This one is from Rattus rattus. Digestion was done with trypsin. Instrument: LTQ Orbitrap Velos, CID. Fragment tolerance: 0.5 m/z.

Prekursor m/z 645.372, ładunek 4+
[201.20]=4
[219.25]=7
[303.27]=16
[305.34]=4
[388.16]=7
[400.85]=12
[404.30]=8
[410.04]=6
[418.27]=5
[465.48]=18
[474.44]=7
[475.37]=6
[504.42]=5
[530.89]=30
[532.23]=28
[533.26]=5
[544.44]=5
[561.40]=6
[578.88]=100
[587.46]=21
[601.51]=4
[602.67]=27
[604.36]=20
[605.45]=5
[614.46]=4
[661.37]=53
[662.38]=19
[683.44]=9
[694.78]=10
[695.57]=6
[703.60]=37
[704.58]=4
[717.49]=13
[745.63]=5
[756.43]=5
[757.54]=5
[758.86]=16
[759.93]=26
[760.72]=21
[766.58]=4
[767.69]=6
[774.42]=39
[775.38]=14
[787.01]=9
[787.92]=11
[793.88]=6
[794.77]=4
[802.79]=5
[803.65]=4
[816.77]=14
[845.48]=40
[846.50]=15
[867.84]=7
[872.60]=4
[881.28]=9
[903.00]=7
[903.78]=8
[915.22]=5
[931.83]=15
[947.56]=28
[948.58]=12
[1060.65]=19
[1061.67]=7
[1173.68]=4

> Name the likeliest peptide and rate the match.
[+304.2054]-VAEITELIQK[+304.2054]ALENDQR (confidence 99%)

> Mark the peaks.
303.27 y2, 418.27 y3, 532.23 y4, 661.37 y5, 774.42 y6, 845.48 y7, 703.60 y9(2+), 759.93 y10(2+), 816.77 y11(2+), 881.28 y12(2+), 931.83 y13(2+), 404.30 b1, 475.37 b2, 604.36 b3, 717.49 b4, 947.56 b6, 1060.65 b7, 530.89 b7(2+), 1173.68 b8, 587.46 b8(2+), 903.00 b11(2+), 756.43 y6-H2O, 533.26 y4 isotope, 605.45 b3 isotope, 662.38 y5 isotope, 775.38 y6 isotope, 846.50 y7 isotope, 948.58 b6 isotope, 1061.67 b7 isotope

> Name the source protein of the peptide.
Exosome complex component RRP45 (Exosc9, Q4QR75, Rattus norvegicus), residues 258 to 274.